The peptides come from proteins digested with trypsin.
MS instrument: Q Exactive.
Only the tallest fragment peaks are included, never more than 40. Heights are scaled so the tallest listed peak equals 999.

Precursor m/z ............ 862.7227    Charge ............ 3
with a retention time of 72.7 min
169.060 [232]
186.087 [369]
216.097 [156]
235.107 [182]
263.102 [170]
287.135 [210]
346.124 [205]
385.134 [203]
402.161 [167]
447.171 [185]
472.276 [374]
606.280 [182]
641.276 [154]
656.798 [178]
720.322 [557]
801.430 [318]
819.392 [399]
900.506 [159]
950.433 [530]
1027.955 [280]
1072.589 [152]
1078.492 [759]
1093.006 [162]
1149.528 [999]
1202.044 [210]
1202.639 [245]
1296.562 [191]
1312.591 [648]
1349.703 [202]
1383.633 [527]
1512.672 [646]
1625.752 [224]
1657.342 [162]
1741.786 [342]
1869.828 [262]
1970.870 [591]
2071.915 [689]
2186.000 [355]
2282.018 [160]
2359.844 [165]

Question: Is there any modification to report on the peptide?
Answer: None.

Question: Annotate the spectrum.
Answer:
169.060 → b2-NH3
186.087 → b2
216.097 → int(NT)
235.107 → int(AY)
287.135 → b3
346.124 → int(TED)
385.134 → b4-NH3
402.161 → b4
447.171 → int(TTED)
606.280 → y4
656.798 → y10(2+)
720.322 → y5
819.392 → y6
950.433 → y7
1027.955 → y17-NH3(2+)
1078.492 → y8
1093.006 → y18(2+)
1149.528 → y9
1312.591 → y10
1383.633 → y11
1512.672 → y12
1625.752 → y13
1869.828 → y15
1970.870 → y16
2071.915 → y17
2282.018 → y19-H2O

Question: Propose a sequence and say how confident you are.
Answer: ANTDLTTEDLEAYAQMVNHMYR
Confidence: near certain, 99%

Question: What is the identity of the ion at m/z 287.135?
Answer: m/z 287.135 represents b3, namely the first 3 residues (ANT), charge 1+.

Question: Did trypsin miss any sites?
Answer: There are none.

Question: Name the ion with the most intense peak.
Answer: The m/z 1149.528 peak is y9, meaning the last 9 residues (AQMVNHMYR), charge 1+.

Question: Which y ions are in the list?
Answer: y4, y5, y6, y7, y8, y9, y10, y11, y12, y13, y15, y16, y17 and y18.